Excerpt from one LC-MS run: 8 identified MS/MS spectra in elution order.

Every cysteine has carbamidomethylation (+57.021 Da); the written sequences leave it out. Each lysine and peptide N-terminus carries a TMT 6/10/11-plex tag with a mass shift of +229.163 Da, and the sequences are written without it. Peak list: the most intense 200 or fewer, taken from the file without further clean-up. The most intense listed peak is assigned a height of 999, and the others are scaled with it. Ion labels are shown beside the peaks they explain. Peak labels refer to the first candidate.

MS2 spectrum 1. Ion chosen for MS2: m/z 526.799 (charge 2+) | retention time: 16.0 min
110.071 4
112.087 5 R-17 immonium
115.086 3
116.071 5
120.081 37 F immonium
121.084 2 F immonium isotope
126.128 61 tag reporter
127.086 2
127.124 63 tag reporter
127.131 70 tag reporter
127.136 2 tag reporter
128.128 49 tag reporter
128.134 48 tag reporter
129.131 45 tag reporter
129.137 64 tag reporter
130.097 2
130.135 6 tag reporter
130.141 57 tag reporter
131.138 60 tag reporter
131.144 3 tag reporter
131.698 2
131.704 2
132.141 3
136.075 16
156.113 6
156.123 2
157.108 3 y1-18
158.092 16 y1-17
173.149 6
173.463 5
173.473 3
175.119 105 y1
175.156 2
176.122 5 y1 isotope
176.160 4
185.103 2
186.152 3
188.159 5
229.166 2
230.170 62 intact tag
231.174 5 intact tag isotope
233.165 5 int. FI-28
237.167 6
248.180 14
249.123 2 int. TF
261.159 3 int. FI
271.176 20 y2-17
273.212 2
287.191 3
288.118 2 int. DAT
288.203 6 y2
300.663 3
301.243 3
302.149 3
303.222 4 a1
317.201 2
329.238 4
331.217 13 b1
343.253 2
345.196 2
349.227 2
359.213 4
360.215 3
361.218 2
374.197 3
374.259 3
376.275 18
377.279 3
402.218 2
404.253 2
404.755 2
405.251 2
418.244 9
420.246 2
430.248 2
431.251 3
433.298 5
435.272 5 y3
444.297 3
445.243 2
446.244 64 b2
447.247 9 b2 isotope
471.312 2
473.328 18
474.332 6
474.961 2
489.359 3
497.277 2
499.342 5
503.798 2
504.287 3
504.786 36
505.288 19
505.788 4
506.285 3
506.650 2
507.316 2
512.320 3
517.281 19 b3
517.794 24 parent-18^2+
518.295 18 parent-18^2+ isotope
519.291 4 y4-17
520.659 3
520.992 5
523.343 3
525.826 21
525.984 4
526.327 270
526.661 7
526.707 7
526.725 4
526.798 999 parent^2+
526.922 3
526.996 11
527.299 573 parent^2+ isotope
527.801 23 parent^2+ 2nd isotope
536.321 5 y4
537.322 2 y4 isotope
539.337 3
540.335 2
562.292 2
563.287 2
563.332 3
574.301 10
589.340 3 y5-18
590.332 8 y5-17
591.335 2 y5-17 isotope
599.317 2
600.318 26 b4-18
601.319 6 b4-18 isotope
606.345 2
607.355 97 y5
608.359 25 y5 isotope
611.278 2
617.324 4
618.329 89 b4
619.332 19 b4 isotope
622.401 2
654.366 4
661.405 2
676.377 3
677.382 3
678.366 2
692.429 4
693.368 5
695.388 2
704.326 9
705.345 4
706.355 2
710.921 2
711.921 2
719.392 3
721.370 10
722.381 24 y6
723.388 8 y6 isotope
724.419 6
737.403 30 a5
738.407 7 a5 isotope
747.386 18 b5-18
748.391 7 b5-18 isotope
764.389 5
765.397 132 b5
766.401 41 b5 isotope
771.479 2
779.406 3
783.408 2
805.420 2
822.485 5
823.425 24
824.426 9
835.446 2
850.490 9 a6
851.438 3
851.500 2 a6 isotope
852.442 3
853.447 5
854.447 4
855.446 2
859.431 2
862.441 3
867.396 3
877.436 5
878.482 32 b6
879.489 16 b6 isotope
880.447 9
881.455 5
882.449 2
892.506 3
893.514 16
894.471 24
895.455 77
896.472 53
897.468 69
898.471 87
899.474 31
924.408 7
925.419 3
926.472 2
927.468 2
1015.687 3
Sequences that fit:
* TDATFIR, 99%

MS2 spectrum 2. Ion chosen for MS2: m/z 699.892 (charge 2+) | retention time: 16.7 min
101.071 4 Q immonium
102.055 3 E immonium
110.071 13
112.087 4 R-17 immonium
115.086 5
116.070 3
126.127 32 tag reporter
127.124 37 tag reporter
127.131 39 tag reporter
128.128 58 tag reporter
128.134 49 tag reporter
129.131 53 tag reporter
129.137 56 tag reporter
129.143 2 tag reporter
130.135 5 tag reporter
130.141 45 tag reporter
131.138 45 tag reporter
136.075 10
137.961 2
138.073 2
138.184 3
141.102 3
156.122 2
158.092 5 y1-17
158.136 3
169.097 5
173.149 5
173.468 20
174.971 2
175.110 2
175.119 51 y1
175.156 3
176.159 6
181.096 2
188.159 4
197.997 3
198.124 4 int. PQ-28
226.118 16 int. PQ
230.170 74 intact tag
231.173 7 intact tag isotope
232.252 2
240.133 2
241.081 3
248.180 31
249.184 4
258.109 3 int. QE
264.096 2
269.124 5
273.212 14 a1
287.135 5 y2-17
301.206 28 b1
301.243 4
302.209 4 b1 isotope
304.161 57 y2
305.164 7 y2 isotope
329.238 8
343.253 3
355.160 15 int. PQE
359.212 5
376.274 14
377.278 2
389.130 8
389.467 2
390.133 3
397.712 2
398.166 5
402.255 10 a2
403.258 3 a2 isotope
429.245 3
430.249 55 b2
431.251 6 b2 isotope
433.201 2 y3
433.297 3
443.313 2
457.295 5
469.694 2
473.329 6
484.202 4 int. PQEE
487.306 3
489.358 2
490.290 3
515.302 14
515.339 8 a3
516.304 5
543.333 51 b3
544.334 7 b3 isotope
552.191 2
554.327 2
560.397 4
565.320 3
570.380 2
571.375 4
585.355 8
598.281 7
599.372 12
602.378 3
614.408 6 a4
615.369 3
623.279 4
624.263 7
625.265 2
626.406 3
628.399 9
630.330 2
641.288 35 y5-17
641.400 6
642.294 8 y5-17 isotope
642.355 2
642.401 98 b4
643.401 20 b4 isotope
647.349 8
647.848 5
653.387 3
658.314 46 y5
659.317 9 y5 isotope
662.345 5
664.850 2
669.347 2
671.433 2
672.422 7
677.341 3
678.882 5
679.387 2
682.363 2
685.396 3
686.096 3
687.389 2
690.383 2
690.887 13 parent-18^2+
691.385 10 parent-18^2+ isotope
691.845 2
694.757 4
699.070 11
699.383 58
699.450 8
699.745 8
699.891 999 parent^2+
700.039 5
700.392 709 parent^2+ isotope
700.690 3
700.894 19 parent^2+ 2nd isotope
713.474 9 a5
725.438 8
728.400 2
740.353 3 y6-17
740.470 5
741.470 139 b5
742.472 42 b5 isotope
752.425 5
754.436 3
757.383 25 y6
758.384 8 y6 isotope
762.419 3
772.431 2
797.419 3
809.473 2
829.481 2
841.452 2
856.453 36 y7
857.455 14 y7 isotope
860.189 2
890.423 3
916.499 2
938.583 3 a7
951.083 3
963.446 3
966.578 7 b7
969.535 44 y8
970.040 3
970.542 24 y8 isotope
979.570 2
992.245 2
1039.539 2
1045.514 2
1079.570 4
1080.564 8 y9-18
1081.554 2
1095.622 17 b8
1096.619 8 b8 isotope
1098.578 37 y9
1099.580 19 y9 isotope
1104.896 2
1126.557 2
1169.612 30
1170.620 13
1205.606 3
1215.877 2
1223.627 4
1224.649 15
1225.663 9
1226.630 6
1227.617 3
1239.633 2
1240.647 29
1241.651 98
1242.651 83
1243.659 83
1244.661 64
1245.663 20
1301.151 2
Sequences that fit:
* AEIVVPQEER, 99%

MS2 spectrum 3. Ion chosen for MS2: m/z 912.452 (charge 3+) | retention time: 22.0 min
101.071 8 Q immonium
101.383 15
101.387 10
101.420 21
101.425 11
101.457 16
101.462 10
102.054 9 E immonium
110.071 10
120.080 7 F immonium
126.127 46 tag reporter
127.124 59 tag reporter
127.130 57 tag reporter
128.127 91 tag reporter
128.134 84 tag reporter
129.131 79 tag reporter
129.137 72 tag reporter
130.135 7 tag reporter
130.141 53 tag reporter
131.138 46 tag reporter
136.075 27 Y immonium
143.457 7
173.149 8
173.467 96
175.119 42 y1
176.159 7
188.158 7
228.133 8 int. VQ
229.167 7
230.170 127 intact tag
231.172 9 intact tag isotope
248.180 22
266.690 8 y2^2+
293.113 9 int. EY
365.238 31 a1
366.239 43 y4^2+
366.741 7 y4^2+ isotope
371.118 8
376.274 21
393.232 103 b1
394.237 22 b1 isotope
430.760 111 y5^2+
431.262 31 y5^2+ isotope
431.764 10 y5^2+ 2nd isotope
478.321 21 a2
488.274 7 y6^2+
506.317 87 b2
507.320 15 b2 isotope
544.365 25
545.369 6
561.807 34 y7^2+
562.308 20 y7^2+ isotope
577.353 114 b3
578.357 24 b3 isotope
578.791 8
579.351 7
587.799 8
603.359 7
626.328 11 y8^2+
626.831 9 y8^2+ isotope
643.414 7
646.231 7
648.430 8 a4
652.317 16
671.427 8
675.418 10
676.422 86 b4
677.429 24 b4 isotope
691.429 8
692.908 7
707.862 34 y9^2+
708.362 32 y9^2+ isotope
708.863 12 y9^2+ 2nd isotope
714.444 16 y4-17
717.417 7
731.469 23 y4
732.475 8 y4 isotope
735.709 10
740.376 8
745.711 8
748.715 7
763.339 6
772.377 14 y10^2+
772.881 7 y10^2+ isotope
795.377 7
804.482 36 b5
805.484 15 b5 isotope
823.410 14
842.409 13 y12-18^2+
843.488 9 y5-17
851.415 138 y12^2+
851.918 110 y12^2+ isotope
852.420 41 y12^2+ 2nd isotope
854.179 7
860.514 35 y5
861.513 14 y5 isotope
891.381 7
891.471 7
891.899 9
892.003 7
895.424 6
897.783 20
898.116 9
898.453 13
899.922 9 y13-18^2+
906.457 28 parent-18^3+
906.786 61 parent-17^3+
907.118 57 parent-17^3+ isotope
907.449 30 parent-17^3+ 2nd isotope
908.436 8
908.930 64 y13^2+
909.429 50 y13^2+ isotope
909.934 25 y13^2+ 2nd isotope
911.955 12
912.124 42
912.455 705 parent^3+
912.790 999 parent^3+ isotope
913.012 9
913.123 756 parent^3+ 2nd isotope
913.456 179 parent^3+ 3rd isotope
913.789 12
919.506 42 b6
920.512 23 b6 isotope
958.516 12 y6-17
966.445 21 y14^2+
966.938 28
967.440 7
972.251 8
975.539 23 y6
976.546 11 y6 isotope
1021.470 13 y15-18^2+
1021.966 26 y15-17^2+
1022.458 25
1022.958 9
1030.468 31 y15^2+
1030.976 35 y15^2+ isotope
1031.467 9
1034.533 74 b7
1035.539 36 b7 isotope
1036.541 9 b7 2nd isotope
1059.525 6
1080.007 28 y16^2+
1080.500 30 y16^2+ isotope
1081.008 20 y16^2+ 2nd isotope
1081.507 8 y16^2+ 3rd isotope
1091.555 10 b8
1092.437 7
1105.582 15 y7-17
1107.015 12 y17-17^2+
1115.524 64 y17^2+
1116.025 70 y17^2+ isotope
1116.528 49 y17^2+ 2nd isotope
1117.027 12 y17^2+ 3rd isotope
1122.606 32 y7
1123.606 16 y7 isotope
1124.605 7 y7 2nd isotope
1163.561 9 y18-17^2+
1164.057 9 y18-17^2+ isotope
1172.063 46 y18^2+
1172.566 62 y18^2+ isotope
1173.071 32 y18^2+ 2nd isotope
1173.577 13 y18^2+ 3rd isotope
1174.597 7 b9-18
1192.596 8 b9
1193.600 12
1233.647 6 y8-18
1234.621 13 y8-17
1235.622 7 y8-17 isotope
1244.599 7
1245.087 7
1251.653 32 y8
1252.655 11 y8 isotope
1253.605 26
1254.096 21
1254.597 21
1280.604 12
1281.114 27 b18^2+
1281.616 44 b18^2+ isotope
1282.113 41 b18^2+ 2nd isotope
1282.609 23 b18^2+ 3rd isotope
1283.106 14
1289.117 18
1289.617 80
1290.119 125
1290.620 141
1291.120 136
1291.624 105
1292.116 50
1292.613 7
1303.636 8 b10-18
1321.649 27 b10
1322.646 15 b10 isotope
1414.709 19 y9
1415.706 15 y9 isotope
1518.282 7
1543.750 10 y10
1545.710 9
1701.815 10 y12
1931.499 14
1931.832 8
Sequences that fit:
* YIAVQDDGTEYEFDEAQKR, 99%

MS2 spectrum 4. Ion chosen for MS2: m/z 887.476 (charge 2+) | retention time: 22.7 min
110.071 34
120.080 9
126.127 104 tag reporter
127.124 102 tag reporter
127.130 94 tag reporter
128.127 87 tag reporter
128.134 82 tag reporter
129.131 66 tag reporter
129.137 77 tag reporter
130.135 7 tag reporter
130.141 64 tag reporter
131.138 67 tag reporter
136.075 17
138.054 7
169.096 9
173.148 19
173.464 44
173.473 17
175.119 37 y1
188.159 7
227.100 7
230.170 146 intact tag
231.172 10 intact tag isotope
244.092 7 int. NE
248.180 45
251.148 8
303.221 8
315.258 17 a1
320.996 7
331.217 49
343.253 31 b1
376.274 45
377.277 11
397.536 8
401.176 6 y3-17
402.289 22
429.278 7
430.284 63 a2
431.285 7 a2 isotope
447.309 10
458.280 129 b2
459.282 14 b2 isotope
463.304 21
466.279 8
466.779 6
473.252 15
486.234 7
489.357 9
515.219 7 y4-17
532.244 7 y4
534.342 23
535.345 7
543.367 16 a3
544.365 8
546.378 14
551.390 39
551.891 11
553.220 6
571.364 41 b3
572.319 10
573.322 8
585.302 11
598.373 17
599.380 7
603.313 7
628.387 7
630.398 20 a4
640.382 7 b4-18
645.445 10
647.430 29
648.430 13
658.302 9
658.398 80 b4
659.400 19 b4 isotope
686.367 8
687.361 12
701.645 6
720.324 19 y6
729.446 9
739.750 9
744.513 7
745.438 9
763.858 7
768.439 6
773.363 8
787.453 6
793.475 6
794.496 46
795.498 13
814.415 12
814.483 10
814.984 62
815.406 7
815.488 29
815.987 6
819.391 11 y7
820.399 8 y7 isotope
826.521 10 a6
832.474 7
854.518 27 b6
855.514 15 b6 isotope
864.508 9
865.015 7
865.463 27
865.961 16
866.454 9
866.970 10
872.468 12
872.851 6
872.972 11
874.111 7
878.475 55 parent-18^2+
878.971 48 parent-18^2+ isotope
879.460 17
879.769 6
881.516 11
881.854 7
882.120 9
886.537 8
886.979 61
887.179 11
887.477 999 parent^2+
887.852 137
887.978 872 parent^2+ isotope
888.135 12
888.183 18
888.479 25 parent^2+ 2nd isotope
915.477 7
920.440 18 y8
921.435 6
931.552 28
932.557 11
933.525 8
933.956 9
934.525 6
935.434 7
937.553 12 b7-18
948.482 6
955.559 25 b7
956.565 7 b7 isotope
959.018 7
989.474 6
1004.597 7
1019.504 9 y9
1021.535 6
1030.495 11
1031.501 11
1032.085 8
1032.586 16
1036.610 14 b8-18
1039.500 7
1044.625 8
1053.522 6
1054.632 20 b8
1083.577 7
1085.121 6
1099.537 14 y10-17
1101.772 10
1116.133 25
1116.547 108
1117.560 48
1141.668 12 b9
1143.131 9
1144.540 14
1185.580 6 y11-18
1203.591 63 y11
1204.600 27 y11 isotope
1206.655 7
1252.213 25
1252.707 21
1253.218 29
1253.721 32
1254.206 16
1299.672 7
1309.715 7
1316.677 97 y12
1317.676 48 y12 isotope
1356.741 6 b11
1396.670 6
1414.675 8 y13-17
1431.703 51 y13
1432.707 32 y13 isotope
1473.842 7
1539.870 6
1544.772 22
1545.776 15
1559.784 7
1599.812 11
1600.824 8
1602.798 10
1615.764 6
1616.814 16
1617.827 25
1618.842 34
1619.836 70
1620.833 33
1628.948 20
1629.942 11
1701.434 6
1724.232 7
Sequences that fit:
* LDLSPVTVSTNNER, 99%

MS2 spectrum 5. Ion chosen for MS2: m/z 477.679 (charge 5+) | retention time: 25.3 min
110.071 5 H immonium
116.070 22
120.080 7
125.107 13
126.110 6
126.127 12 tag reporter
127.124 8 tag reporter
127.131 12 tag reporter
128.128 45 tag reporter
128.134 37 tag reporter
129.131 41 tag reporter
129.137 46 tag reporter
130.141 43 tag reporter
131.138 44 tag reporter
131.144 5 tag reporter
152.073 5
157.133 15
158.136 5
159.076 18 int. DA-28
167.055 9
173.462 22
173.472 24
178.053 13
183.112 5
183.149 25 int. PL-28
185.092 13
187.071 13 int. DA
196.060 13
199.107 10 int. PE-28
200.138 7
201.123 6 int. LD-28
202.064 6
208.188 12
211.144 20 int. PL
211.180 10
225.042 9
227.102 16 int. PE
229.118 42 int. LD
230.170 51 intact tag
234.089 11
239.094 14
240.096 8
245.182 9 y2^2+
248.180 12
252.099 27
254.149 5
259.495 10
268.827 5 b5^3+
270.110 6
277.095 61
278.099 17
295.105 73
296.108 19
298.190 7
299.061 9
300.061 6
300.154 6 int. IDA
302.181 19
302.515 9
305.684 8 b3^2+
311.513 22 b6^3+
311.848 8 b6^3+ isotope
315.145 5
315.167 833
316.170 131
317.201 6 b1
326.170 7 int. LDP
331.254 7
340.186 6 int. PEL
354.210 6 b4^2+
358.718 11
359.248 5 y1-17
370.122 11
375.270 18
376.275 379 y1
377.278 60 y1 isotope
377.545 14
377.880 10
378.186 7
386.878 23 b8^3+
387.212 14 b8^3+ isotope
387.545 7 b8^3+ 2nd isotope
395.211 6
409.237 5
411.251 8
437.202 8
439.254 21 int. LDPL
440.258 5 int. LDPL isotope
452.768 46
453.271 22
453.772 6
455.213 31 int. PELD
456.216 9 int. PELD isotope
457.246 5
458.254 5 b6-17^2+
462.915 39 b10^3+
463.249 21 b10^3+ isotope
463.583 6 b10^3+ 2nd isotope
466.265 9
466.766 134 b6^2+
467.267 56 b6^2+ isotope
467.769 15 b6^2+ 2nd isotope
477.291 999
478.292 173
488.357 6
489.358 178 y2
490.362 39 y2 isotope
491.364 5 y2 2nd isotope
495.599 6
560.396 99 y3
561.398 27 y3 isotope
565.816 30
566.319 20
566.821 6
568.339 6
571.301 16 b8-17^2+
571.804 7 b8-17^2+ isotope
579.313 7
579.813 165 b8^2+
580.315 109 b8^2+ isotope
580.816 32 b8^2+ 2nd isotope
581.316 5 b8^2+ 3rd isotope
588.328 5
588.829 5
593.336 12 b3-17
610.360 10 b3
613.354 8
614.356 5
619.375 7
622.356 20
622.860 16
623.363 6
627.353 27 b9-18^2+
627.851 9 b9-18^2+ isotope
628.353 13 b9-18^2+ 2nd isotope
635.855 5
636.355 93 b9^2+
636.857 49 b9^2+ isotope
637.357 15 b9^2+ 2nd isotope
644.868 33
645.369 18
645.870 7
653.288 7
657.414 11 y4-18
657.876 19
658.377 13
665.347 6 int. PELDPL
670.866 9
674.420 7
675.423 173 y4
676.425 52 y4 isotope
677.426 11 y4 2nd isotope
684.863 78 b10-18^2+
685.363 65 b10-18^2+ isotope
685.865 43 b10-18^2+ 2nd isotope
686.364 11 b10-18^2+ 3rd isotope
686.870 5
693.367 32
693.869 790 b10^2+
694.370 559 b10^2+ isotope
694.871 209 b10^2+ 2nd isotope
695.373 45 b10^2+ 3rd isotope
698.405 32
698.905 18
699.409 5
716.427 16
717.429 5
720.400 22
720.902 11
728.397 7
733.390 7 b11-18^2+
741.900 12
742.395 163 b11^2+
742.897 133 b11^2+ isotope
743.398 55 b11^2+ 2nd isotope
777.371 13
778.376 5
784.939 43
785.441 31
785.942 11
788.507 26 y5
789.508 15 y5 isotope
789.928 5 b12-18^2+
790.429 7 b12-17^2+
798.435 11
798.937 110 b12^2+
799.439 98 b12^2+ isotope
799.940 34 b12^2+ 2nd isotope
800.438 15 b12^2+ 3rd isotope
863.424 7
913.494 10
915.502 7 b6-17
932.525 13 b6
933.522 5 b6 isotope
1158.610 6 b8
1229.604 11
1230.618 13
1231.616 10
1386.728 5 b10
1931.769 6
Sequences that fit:
* SHRPPQPELDPLIDALK, 99%

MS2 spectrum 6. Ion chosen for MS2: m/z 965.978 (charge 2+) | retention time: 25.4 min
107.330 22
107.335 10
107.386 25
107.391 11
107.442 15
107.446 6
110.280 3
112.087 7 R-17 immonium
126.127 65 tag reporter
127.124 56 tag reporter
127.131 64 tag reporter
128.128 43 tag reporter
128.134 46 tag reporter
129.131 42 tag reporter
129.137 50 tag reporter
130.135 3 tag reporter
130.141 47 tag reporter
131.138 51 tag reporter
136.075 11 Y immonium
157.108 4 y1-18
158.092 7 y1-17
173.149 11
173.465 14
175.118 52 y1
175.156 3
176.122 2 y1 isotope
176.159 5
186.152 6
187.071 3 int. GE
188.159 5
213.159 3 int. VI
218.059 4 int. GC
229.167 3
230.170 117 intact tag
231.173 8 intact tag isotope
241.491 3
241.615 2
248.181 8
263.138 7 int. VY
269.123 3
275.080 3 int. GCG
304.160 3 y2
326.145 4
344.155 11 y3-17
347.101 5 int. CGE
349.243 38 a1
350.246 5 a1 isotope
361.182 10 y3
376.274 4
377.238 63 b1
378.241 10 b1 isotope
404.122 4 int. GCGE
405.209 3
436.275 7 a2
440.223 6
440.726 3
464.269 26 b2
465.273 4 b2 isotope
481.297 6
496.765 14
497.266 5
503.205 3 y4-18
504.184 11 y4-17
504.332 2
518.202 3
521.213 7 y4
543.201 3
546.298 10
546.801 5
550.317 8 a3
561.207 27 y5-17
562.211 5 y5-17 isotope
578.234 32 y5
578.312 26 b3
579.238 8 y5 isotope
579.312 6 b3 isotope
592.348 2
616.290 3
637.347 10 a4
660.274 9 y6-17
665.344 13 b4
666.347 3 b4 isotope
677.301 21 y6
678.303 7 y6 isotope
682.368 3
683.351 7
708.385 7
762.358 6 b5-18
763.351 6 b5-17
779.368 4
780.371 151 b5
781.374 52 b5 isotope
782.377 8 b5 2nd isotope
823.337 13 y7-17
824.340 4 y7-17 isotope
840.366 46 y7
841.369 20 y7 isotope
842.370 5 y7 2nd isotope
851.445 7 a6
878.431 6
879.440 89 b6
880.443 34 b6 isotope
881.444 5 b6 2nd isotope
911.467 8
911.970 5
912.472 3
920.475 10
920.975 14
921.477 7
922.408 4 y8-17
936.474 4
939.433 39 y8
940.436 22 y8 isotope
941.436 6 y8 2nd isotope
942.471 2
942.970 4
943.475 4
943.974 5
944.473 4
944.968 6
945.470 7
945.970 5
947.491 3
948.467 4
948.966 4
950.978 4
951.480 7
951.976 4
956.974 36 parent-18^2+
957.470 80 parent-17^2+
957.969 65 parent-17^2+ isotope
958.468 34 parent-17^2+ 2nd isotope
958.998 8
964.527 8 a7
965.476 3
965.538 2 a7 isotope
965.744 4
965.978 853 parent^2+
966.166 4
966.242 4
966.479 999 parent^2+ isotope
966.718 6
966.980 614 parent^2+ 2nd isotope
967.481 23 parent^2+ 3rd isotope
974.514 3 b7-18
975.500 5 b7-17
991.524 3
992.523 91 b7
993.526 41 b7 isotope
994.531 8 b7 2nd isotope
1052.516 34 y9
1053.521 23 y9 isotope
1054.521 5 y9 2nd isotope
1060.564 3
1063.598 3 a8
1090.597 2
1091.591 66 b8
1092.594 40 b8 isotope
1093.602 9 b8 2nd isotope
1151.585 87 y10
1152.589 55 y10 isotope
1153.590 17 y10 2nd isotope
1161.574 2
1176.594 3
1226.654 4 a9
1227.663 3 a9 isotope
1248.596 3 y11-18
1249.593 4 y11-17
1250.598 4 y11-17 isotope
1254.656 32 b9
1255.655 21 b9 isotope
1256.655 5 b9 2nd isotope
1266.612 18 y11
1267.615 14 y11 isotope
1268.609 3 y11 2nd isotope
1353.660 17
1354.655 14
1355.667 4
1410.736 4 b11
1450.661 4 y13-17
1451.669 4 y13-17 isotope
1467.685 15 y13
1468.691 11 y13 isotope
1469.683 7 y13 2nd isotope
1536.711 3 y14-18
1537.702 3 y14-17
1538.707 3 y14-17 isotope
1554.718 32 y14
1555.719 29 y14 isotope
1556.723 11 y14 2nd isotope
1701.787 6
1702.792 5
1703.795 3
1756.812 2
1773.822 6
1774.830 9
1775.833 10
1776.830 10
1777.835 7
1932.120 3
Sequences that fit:
* FSNSDVIVYVGCGER, 99%

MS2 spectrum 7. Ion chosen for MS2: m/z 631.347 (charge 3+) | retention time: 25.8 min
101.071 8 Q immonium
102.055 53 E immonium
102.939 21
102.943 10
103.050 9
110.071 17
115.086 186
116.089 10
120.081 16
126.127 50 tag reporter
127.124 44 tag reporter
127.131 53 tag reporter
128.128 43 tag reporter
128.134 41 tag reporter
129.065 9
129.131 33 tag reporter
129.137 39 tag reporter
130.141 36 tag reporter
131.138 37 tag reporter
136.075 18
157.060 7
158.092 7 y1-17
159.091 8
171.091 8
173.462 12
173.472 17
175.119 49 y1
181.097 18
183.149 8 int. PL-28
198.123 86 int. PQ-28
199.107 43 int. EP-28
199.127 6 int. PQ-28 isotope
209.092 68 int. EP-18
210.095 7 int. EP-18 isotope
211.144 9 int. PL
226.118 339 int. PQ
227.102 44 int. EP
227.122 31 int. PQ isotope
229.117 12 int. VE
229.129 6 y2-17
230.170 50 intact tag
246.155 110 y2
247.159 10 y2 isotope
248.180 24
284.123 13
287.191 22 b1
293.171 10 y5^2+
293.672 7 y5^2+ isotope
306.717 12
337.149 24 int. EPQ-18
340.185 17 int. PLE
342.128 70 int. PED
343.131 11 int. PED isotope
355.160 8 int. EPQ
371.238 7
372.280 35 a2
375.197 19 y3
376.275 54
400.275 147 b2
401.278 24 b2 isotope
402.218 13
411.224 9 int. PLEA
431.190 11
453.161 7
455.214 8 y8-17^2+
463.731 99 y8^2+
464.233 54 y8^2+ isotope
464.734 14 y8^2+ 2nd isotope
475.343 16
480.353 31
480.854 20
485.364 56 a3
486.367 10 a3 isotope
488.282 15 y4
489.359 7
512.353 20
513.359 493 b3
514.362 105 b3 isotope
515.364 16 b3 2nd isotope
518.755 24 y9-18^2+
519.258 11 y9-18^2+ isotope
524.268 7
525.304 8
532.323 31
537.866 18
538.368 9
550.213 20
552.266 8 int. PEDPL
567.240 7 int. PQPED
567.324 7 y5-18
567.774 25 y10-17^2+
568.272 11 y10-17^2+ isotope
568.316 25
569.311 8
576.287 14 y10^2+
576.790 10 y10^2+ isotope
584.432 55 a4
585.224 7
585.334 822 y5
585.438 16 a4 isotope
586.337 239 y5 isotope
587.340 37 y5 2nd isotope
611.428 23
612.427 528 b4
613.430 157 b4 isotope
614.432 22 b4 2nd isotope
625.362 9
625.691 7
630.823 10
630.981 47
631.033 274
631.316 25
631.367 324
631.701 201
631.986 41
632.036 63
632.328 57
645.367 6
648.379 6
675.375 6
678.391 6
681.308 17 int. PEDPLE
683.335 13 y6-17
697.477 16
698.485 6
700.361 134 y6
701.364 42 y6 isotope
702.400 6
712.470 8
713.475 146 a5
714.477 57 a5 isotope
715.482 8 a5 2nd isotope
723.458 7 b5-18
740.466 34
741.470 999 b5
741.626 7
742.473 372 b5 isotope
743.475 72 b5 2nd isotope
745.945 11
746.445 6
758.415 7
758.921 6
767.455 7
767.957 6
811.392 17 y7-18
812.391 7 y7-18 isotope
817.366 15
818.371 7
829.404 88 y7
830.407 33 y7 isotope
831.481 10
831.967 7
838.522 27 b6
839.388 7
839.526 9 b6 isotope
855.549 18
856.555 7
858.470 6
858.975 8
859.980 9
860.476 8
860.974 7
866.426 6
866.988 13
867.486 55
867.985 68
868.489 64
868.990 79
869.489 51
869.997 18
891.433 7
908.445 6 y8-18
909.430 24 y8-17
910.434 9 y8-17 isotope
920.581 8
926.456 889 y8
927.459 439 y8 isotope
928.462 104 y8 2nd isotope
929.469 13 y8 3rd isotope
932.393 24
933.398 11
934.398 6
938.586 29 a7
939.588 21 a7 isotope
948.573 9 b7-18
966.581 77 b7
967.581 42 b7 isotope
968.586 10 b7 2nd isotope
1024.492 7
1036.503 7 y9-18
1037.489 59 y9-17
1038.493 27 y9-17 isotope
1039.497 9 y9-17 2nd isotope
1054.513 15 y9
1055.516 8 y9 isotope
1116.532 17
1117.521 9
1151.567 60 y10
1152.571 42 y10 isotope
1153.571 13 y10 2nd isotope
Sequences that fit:
* GLLVEPQPEDPLEAR, 99%

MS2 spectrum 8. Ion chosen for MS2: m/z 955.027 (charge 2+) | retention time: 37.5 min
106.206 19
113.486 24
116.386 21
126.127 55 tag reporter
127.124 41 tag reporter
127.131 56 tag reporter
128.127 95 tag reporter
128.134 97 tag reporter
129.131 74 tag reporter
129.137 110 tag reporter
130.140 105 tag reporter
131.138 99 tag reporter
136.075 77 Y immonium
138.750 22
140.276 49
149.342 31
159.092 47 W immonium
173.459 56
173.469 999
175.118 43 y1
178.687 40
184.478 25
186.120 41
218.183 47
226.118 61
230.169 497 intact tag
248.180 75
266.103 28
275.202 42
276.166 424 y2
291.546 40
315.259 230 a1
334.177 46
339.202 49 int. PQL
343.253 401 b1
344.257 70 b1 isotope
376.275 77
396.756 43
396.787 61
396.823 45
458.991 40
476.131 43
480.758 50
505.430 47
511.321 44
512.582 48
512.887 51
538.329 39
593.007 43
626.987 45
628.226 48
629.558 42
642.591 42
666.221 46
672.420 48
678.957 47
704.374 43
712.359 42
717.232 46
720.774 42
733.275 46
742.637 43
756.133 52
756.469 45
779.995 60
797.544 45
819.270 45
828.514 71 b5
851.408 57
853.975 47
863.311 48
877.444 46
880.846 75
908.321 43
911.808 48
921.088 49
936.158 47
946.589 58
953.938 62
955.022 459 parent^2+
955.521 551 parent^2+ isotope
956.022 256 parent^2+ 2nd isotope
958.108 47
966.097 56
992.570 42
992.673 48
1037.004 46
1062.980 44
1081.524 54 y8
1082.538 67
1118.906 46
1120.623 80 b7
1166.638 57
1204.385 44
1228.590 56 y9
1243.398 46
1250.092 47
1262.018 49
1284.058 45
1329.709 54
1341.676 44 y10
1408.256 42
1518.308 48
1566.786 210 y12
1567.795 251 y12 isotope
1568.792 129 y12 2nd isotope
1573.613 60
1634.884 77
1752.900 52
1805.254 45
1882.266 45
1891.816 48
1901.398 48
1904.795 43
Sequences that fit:
* LPQLFYEVIWDTR, 98%

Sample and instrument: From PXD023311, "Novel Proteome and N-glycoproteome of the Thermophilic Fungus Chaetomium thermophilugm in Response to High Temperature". The sample is from Thermochaetoides thermophila. Sample conditions: strain: CGMCC 3.17990; material: mycelium; medium: CCM medium; time: 3 days growth; temperature: 30, 50 and 55 °C mixed in one TMT set; fraction: 3. Peptides were produced with trypsin as the protease. MS/MS on Q Exactive Plus, fragmentation by HCD.